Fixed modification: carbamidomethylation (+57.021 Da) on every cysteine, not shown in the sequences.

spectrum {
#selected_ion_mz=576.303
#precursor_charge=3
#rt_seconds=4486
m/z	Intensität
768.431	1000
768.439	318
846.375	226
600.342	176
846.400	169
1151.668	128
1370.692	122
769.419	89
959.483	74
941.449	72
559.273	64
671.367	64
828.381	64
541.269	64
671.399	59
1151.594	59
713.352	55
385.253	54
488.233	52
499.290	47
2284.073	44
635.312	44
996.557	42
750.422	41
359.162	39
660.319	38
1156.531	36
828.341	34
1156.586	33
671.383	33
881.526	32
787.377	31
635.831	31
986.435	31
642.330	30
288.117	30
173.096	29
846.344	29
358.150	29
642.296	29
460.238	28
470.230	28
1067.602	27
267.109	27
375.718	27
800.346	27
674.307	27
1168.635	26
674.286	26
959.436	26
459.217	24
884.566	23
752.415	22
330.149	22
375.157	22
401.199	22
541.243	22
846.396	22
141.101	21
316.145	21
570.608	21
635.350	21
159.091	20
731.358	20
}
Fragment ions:
288.117,TAD internal
375.157,b4
375.718,y7-H2O^2
385.253,y3
460.238,a5
470.230,b5-H2O
488.233,b5
499.290,y4
541.269,b6-H2O
559.273,b6
600.342,y5
660.319,b7
671.383,y6
713.352,b8-H2O
731.358,b8
750.422,y7-H2O
768.439,y7
828.381,b9-H2O
846.375,b9
881.526,y8
941.449,b10-H2O
959.483,b10
996.557,y9
1067.602,y10
1151.594,y11-NH3
1168.635,y11
Ranked matches:
1. TASDIATADLPATNPIR (99%)
Molecular formula: C73H123N21O27; Intensity explained: 41%; Cleavages seen: 11 of 16; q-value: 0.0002; From protein: 14-3-3 protein epsilon (D915_007669, A0A4E0R3U8)

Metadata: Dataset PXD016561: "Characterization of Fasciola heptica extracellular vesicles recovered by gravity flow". Sampled organism(s): Fasciola hepatica. Enzymatic digestion was performed using trypsin.